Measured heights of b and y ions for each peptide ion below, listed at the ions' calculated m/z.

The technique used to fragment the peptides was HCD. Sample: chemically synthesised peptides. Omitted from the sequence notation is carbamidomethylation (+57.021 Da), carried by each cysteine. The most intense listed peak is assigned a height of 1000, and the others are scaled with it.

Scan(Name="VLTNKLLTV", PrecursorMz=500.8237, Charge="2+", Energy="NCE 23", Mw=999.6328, ions={118.086: (110, "y1"), 213.160: (490, "b2"), 219.134: (350, "y2"), 314.207: (50, "b3"), 332.218: (20, "y3"), 391.760: (10, "b7^2+"), 394.747: (60, "y7^2+"), 442.284: (140, "b8^2+"), 451.289: (70, "y8^2+"), 556.345: (20, "b5"), 573.397: (30, "y5"), 669.429: (70, "b6"), 687.440: (110, "y6"), 782.513: (290, "b7"), 788.488: (1000, "y7"), 883.561: (140, "b8"), 901.572: (100, "y8")})

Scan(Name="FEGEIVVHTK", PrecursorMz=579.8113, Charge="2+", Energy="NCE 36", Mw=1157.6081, ions={147.113: (150, "y1"), 248.160: (300, "y2"), 277.118: (820, "b2"), 334.140: (280, "b3"), 385.219: (1000, "y3"), 463.182: (110, "b4"), 484.288: (520, "y4"), 583.356: (490, "y5"), 696.440: (310, "y6"), 825.483: (100, "y7"), 882.504: (970, "y8"), 1011.547: (170, "y9"), 1012.510: (70, "b9")})

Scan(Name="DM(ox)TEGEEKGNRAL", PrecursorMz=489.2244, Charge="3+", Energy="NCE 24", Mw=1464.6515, ions={263.070: (200, "b2"), 329.703: (20, "y6^2+"), 364.117: (30, "b3"), 394.225: (80, "y7^2+"), 487.257: (190, "y9^2+"), 530.305: (50, "y5"), 551.778: (200, "y10^2+"), 602.302: (1000, "y11^2+")})

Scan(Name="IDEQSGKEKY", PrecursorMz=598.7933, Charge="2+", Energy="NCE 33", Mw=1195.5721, ions={182.081: (250, "y1"), 229.118: (960, "b2"), 310.176: (270, "y2"), 358.161: (300, "b3"), 420.217: (50, "y7^2+"), 439.219: (150, "y3"), 484.738: (360, "y8^2+"), 486.219: (70, "b4"), 508.256: (110, "b9^2+"), 542.251: (650, "y9^2+"), 567.314: (110, "y4"), 573.251: (40, "b5"), 624.335: (380, "y5"), 711.367: (1000, "y6"), 758.368: (60, "b7"), 839.426: (320, "y7"), 887.411: (190, "b8"), 968.468: (560, "y8"), 1015.505: (90, "b9"), 1083.495: (880, "y9")})

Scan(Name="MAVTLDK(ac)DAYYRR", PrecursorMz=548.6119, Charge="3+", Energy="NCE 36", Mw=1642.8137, ions={175.119: (210, "y1"), 203.085: (430, "b2"), 302.153: (40, "b3"), 364.696: (400, "y5^2+"), 494.283: (30, "y3"), 507.262: (790, "y7^2+"), 564.775: (270, "y8^2+"), 621.317: (360, "y9^2+"), 657.347: (20, "y4"), 671.841: (1000, "y10^2+"), 721.375: (830, "y11^2+"), 728.384: (160, "y5"), 756.894: (730, "y12^2+")})

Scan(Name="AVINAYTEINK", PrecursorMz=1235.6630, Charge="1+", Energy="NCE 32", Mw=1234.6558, ions={147.113: (40, "y1"), 171.113: (150, "b2"), 261.156: (470, "y2"), 284.197: (170, "b3"), 374.240: (360, "y3"), 398.240: (370, "b4"), 469.277: (1000, "b5"), 503.282: (450, "y4"), 604.330: (990, "y5"), 632.340: (340, "b6"), 733.388: (170, "b7"), 767.393: (530, "y6"), 838.430: (290, "y7"), 862.430: (360, "b8"), 952.473: (330, "y8"), 975.515: (140, "b9"), 1065.557: (190, "y9")})